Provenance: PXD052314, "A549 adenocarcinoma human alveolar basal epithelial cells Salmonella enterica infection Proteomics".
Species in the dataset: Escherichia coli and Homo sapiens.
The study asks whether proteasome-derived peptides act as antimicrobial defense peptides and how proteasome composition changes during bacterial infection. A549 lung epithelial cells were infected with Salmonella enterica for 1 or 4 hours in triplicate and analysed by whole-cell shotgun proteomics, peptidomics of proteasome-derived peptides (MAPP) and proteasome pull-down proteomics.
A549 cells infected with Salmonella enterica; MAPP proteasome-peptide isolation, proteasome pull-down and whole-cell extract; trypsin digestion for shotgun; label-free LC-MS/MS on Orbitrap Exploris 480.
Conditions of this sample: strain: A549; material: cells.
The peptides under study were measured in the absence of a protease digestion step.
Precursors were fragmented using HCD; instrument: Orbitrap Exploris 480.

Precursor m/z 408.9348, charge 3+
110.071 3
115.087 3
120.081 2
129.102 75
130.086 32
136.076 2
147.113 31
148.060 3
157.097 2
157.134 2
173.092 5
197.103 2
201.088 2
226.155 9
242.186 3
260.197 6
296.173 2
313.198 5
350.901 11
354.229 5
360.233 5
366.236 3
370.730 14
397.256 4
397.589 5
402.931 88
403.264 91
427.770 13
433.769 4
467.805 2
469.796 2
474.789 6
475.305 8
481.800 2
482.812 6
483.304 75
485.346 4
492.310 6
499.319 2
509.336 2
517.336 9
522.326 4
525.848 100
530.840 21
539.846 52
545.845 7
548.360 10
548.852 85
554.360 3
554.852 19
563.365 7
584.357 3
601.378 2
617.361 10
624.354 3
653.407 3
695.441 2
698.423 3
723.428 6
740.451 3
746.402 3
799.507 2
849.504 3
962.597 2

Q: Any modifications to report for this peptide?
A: None.

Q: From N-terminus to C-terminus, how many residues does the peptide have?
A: 11 amino acid residues.

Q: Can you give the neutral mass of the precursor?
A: The value is 1223.783 Da, the product of (m/z − 1.00728) and 3.

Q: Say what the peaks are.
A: 147.113 y1 +K, 260.197 y2 +L, 485.346 y4 +PK, 563.365 y10++, 157.097 b2 +VG, 313.198 b3 +R, 584.357 b6 +LSA, 740.451 b7 +R, 370.730 b7++, 483.304 b9++ +PK, 539.846 b10++ +L, 130.086 y1-NH3, 242.186 y2-H2O, 525.848 y9-H2O++, 554.360 y10-H2O++, 554.852 y10-NH3++, 296.173 b3-NH3, 723.428 b7-NH3, 474.789 b9-NH3++, 530.840 b10-H2O++, 129.102 a2, 402.931 prec-H2O+++, 403.264 prec-NH3+++, 226.155 int. PK

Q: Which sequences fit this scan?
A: VGRLSARPKLK
Assignment confidence: 99%

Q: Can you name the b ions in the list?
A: b2, b3, b6, b7, b9 and b10.

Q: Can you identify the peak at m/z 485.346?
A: The signal at m/z 485.346 corresponds to y4, namely the last 4 residues (PKLK), charge 1+.

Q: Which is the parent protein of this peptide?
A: Glutathione S-transferase P (GSTP1, P09211, Homo sapiens), residues 181 to 191.

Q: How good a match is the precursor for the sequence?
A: The error is 0.0 ppm relative to the theoretical m/z of 408.9348.